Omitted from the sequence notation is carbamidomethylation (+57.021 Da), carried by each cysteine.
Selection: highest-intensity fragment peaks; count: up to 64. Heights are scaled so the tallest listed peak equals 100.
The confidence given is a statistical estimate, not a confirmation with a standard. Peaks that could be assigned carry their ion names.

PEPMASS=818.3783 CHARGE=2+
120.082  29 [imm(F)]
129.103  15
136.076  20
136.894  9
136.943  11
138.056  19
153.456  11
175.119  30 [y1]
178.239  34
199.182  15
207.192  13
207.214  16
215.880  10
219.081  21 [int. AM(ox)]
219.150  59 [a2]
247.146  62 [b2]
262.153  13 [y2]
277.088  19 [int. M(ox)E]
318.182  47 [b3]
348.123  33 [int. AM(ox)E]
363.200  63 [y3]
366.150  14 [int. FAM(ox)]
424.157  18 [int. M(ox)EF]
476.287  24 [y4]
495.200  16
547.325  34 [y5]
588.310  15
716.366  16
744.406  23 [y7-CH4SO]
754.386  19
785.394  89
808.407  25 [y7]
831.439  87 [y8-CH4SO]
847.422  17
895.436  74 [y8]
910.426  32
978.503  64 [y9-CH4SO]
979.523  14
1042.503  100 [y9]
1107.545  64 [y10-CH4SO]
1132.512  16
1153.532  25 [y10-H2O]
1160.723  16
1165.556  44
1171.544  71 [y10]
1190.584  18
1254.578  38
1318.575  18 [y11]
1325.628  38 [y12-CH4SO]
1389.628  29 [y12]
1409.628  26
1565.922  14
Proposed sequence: VFAM(ox)EFSNM(ox)ALTSR (prob. 99%)
Mods: oxidation on M4 and oxidation on M9
Chemical formula: C70H110N18O23S2
Intensity explained: 66%
Neutral mass: 1634.742 Da
Stretches of unproven order: V1-F2, N8-M9

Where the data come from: Source organism: Caenorhabditis elegans. The enzyme used for digestion was trypsin. Instrument used: Orbitrap Fusion Lumos. Fragmentation used: HCD.